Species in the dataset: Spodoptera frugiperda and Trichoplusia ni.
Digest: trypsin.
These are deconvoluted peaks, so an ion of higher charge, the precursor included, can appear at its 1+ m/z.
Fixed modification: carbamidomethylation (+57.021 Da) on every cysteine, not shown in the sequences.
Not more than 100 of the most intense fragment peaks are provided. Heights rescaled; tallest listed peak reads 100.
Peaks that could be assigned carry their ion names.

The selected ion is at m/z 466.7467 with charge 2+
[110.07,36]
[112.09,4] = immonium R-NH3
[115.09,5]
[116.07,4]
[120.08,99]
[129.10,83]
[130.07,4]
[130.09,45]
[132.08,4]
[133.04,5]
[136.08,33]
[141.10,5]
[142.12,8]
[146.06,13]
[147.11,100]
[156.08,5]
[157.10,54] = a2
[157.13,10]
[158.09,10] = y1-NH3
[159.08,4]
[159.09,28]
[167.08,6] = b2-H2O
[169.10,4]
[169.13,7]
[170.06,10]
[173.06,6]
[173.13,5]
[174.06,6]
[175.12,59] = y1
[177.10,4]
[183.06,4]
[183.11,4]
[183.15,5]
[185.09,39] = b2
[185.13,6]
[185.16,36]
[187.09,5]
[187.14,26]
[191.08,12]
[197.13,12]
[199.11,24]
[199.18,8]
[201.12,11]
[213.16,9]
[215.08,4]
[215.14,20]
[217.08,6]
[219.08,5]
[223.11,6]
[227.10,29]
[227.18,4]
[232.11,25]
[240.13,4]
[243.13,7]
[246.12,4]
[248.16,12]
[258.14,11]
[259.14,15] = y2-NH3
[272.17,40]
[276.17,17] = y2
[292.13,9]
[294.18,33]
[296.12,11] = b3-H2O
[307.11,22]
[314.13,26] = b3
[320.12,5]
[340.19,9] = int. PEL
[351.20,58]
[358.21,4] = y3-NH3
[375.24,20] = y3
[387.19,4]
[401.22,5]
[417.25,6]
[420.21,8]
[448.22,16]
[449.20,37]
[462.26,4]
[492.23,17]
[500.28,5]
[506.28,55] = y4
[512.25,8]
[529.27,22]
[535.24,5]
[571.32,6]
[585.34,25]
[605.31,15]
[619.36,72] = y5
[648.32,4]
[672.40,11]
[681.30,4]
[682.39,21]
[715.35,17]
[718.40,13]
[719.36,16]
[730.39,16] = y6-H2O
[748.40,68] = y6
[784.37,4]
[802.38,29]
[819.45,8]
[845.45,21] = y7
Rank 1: SPELMVTR
Certainty: 0.99
Mods: none | Mass error: -0.9 ppm | Share of listed intensity explained: 28% | Bonds covered: 7 of 7 | Source protein: SFRICE_006025 (LOC126911514, A0A2H1WWA6) | Protein positions: 148-155